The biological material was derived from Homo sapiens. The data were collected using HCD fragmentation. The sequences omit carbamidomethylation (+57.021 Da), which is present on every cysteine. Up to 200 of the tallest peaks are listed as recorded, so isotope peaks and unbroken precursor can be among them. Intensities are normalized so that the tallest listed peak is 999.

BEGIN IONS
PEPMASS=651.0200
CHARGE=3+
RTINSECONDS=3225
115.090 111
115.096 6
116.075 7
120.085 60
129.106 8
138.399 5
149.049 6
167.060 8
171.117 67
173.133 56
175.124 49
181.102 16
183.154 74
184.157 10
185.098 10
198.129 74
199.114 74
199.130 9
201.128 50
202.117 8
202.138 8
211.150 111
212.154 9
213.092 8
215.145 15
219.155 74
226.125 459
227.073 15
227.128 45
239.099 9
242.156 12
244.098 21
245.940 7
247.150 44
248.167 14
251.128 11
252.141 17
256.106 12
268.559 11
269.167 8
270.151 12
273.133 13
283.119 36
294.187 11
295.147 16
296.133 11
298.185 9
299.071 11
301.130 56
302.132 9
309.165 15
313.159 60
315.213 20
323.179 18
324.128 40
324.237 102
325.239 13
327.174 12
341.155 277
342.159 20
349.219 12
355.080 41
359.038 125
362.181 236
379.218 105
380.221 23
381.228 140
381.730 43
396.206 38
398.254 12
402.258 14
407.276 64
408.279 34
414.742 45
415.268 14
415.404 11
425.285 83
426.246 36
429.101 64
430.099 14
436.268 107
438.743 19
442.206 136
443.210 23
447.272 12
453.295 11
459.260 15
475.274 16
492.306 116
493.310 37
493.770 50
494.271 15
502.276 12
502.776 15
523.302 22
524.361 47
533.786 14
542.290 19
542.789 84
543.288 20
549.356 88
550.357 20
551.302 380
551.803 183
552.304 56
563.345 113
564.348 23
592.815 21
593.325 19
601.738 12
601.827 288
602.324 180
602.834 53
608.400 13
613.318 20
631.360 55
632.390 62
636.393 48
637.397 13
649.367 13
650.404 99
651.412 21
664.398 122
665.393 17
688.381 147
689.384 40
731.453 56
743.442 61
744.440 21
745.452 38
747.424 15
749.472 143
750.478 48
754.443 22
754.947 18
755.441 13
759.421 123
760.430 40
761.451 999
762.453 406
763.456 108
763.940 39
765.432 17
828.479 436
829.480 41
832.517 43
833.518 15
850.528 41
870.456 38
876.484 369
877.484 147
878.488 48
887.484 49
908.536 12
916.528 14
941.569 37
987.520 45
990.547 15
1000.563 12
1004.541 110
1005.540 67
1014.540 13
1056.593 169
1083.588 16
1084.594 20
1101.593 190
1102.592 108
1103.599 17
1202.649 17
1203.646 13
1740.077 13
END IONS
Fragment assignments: 362.181 y3-NH3, 475.274 y4-NH3, 542.290 y10-H2O++, 592.815 y11-H2O++, 731.453 b7-H2O
Sequence: LSPQPLLTPQDPTALGFR (confidence 60%)
Observed mass: 1950.038 Da